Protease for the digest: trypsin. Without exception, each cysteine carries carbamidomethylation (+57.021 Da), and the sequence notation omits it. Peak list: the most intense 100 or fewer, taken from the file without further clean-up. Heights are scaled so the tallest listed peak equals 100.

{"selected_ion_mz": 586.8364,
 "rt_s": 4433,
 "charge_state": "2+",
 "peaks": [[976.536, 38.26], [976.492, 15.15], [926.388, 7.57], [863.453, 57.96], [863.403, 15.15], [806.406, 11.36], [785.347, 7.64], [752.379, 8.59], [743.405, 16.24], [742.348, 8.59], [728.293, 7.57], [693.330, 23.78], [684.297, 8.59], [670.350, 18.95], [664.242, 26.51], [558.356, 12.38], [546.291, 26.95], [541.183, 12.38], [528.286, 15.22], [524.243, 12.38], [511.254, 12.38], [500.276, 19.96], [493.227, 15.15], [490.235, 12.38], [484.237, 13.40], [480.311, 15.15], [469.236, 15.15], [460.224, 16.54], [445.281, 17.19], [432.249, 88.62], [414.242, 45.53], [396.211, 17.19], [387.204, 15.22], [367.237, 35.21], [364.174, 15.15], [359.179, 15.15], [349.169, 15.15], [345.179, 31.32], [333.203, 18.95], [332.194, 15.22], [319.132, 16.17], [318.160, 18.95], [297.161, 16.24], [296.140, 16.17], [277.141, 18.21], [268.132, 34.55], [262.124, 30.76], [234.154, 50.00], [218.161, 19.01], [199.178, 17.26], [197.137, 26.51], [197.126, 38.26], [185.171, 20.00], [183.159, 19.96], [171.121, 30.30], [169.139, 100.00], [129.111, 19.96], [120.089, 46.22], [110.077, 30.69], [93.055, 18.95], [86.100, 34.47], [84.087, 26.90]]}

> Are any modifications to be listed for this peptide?
Modifications to report: none.

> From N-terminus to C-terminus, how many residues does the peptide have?
A total of 11 residues.

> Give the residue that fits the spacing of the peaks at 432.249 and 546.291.
gap=114.042; residue=asparagine (N); residue mass=114.043

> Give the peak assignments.
y2 234.154 | y4 432.249 | y5 546.291 | y6 693.330 | y7 806.406 | y8 863.453 | y9 976.536 | b2 197.126 | b4 367.237 | b5 480.311 | y3-NH3 318.160 | y4-H2O 414.242 | y5-H2O 528.286 | a2 169.139

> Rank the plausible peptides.
PVIGLFNPTSK
Assignment confidence: 99%

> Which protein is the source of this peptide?
Uracil-DNA glycosylase (HGK51_03190, A0ABD7CF24, Helicobacter pylori), residues 44 to 54; the same sequence is also encoded elsewhere (other genes: 32).